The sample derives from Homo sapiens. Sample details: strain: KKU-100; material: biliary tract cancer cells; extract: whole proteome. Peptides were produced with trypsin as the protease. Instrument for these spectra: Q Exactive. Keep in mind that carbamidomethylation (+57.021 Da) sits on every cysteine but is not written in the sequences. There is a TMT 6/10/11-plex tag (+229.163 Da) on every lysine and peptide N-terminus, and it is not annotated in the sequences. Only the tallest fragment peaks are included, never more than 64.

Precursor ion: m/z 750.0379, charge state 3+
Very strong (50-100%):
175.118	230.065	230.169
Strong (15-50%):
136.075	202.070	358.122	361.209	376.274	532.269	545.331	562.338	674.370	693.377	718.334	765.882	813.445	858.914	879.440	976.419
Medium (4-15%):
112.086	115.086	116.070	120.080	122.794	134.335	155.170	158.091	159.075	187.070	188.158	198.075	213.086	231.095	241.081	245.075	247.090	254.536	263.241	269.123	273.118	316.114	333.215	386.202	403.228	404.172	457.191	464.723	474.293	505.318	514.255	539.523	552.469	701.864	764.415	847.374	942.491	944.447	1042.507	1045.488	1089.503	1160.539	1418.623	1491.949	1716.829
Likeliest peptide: MLAEREEALEEADELDR
Posterior probability: 99%
Next best: n/a
Formula: C90[13C]4H155N24[15N]O36S
Error: +1.2 ppm
Cleavages seen: 13 of 16
Order not fixed by the main ion series: A12-D13, L15-D16
Assigned peaks: 175.118 = y1, 403.228 = y3, 532.269 = y4, 718.334 = y6, 847.374 = y7, 976.419 = y8, 1089.503 = y9, 1160.539 = y10, 1418.623 = y12, 944.447 = y16++, 361.209 = b1, 474.293 = b2, 545.331 = b3, 674.370 = b4, 765.882 = b11++, 1716.829 = b13, 858.914 = b13++, 158.091 = y1-NH3, 273.118 = y2-NH3, 386.202 = y3-NH3, 514.255 = y4-H2O, 813.445 = b5-NH3, 942.491 = b6-NH3, 333.215 = a1, 159.075 = internal-AD-CO, 187.070 = internal-AD, 245.075 = internal-DE, 316.114 = internal-EAD, 112.086 = immonium R-NH3, 230.169 = intact tag